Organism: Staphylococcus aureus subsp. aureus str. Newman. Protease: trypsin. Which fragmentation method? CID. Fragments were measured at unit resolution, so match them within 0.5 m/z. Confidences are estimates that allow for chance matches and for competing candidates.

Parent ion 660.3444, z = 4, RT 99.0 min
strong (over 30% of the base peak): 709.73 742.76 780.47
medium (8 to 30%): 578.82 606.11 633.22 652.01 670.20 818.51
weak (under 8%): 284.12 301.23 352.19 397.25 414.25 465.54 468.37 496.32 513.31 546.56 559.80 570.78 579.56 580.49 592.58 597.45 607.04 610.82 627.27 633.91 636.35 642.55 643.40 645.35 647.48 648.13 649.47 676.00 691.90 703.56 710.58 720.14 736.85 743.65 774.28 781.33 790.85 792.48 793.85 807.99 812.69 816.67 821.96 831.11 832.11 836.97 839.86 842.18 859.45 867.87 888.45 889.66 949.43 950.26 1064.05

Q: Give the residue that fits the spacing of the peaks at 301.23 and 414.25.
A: A gap of 113.02 fits leucine or isoleucine (L/I), residue mass 113.08.

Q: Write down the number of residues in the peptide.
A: Peptide length = 22 residues.

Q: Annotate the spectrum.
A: 645.35 is y5, 792.48 is y6 +F, 465.54 is y7^2+ +H, 606.11 is y10^2+ +API, 720.14 is y12^2+ +ID, 578.82 is y15^3+ +GTH, 633.22 is y16^3+ +Y, 709.73 is y18^3+ +TQ, 742.76 is y19^3+ +V, 780.47 is y20^3+ +I, 818.51 is y21^3+ +N, 301.23 is b2 +WN, 414.25 is b3 +I, 284.12 is b2-17, 597.45 is b5-17

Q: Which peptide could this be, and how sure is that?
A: WNIVTQYGTHIDAPIHFVENKR
Est. probability: 0.99
Other contenders: none close

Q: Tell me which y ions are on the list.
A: y5, y6, y7, y10, y12, y15, y16, y18, y19, y20 and y21.